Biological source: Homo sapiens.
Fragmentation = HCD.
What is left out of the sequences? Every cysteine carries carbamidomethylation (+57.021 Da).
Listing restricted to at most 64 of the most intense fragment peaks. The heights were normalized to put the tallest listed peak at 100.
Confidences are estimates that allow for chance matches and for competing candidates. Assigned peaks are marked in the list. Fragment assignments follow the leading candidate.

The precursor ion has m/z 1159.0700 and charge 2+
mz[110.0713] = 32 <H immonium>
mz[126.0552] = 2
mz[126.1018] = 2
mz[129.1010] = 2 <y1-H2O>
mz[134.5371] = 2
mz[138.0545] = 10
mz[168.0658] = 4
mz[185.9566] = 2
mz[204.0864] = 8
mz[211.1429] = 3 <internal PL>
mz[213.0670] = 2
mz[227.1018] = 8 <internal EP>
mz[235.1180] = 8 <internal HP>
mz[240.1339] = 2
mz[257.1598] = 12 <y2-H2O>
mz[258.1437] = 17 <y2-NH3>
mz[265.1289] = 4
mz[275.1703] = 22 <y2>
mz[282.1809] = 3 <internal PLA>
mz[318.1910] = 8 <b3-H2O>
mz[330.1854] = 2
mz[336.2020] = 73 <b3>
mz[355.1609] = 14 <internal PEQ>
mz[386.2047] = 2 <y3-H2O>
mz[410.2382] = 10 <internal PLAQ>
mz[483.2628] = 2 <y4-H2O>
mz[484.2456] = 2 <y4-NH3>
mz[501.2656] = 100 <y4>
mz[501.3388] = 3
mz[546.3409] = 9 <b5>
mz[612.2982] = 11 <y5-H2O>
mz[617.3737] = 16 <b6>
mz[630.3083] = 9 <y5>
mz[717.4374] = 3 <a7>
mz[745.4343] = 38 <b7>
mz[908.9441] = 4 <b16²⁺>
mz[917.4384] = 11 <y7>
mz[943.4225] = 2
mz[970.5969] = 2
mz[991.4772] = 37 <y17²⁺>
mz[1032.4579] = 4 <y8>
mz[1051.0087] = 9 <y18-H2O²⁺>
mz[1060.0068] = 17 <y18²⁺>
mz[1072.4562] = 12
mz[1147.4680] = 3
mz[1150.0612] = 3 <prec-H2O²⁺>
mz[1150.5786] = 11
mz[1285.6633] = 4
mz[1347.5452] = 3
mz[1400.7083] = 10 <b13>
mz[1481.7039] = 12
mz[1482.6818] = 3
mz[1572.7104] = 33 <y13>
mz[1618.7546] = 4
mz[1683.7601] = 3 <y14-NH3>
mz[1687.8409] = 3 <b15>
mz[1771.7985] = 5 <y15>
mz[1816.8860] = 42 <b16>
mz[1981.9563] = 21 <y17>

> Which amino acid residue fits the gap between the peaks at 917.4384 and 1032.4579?
gap=115.0195; residue=aspartate (D); residue mass=115.0269

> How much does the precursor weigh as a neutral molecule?
Multiplying (m/z − 1.00728) by 2 gives a neutral mass of 2316.125 Da.

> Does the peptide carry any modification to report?
Modifications to report: none.

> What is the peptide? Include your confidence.
  VVHPLAQPKAEDDTWEPEQK (confidence 0.90)

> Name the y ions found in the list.
y2, y4, y5, y7, y8, y13, y15, y17 and y18.

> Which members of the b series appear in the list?
b3, b5, b6, b7, b13, b15 and b16.

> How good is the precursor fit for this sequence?
The calculated value is m/z 1159.0766, and the resulting error is -5.7 ppm.

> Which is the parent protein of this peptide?
Pro-epidermal growth factor (EGF, P01133), residues 297 to 316.